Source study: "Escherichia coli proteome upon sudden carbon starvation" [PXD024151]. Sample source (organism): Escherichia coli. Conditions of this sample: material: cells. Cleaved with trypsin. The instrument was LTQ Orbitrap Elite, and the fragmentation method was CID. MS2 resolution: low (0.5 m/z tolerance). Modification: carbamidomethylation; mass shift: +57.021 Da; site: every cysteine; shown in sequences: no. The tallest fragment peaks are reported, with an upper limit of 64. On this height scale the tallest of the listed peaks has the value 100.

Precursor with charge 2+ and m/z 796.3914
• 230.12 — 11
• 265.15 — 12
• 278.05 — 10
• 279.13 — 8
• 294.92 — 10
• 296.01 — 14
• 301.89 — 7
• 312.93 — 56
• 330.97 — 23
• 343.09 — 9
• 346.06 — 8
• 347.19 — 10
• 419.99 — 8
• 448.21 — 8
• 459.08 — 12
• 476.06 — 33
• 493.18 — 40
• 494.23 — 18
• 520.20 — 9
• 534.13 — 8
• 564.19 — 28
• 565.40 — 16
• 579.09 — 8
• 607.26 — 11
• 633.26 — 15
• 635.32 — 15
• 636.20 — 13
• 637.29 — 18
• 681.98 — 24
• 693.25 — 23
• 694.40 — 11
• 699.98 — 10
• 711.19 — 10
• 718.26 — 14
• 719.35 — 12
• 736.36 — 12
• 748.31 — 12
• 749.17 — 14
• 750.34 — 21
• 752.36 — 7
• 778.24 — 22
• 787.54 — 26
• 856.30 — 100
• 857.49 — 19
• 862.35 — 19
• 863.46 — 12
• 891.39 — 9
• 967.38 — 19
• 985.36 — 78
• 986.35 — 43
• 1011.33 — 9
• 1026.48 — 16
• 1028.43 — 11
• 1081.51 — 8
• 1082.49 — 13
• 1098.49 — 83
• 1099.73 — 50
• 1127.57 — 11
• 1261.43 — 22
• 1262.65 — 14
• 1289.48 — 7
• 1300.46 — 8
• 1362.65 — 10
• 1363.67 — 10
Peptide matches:
* NDTYLEYEAFAKK, 0.99
Modified residues: none; Formula: C73H106N16O24; Precursor error: +7.3 ppm; Share of listed intensity explained: 61%; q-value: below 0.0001; Species: Escherichia coli; Order taken from the database: N1-D2, A11-K13
Peaks accounted for:
mz,ion
312.93,b3-H2O
330.97,b3
346.06,y3
347.19,y6++
476.06,b4-H2O
493.18,y4
494.23,y4 iso1
564.19,y5
579.09,a5
607.26,b5
681.98,y11++
693.25,y6
694.40,y6 iso1
718.26,b6-H2O
787.54,precursor-H2O++
856.30,y7
857.49,y7 iso1
967.38,y8-H2O
985.36,y8
986.35,y8 iso1
1011.33,b8-NH3
1028.43,b8
1081.51,y9-NH3
1098.49,y9
1261.43,y10
1289.48,a11
1300.46,b11-NH3
1362.65,y11